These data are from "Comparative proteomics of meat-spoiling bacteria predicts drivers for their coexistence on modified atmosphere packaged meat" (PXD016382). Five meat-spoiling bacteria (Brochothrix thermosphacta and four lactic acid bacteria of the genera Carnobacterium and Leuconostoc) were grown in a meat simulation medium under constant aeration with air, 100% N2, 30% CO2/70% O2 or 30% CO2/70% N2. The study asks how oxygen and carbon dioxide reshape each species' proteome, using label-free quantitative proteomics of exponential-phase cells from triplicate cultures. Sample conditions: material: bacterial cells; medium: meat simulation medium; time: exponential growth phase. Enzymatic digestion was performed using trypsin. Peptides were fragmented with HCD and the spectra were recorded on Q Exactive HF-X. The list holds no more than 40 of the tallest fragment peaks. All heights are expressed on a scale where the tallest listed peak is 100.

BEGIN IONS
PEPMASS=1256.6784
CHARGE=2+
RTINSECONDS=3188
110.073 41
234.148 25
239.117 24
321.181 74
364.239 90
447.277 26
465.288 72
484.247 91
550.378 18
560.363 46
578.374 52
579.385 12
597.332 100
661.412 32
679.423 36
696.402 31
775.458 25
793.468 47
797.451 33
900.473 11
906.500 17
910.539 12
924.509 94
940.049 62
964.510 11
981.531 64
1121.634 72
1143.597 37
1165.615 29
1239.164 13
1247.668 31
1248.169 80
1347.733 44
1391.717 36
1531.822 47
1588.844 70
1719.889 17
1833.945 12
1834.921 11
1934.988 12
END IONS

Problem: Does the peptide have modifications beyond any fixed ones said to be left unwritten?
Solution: Modifications to report: none.

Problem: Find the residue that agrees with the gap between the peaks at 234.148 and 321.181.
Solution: The observed gap, 87.033, agrees with the residue mass of serine (S), 87.032.

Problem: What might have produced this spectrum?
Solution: ILHTLTNMGPSPEPNLTVLYSSK (firm, 99%)

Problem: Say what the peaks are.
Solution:
234.148	y2
321.181	y3
484.247	y4
597.332	y5
696.402	y6
797.451	y7
910.539	y8
1121.634	y10
1347.733	y12
1531.822	y14
1588.844	y15
1719.889	y16
1833.945	y17
1934.988	y18
1143.597	y21++
364.239	b3
465.288	b4
578.374	b5
679.423	b6
793.468	b7
924.509	b8
981.531	b9
1165.615	b11
1391.717	b13
447.277	b4-H2O
560.363	b5-H2O
661.412	b6-H2O
775.458	b7-H2O
906.500	b8-H2O
964.510	b9-NH3
900.473	b17-NH3++
550.378	a5
1247.668	parent-H2O++
1248.169	parent-NH3++
239.117	HT internal
110.073	imm. H

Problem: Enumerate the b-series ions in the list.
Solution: b3, b4, b5, b6, b7, b8, b9, b11 and b13.

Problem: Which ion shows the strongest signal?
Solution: m/z 597.332 = y5; the last 5 residues (LYSSK), charge 1+.

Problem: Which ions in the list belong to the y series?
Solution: y2, y3, y4, y5, y6, y7, y8, y10, y12, y14, y15, y16, y17, y18 and y21.